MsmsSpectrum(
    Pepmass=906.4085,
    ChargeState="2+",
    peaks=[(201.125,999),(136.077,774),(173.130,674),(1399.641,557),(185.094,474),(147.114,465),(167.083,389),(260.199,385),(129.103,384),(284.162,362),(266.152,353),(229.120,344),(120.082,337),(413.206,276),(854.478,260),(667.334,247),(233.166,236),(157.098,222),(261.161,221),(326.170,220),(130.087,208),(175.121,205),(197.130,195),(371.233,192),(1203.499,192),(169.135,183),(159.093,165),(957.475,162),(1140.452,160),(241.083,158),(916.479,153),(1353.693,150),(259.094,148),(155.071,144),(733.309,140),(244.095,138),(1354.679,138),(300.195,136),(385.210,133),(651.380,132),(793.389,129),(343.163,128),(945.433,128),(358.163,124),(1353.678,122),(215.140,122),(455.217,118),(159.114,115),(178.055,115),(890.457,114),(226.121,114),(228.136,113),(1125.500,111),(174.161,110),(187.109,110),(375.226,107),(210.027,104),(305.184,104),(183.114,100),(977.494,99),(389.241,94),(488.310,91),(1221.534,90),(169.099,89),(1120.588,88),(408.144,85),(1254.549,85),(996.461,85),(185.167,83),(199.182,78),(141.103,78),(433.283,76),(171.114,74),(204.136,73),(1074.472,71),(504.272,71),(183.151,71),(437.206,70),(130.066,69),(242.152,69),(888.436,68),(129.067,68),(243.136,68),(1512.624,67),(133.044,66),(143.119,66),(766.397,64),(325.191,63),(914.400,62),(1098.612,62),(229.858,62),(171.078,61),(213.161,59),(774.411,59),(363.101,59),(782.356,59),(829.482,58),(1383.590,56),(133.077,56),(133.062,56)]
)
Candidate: SIVEEEEDDDYVELK
Confidence: 0.99
Theoretical neutral mass: 1810.7996 Da | Backbone bonds with an ion: 12 of 14 | Protein match: Lipopolysaccharide-responsive and beige-like anchor protein (LRBA, P50851) | Residues: 1100-1114 | Species: Homo sapiens | Neutral mass: 1810.802 Da | Order not fixed by the main ion series: S1-I2
Fragment annotation:
m/z 129.103: y1-H2O
m/z 130.087: y1-NH3
m/z 136.077: Y immonium
m/z 147.114: y1
m/z 173.130: a2
m/z 183.114: b2-H2O
m/z 201.125: b2
m/z 260.199: y2
m/z 300.195: b3
m/z 358.163: internal-VEE
m/z 371.233: y3-H2O
m/z 389.241: y3
m/z 488.310: y4
m/z 651.380: y5
m/z 766.397: y6
m/z 996.461: y8
m/z 1125.500: y9
m/z 1254.549: y10
m/z 1383.590: y11
m/z 1512.624: y12

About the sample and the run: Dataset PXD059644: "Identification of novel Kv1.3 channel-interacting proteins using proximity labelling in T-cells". The sample comes from Homo sapiens. The sample: strain: Jurkat clone E6-1; material: cells; medium: RPMI-1640 with 10% FBS. Protease: trypsin. Instrument of acquisition: Q Exactive. Multiply charged fragments may be listed at their singly charged m/z, since the data were charge-deconvoluted.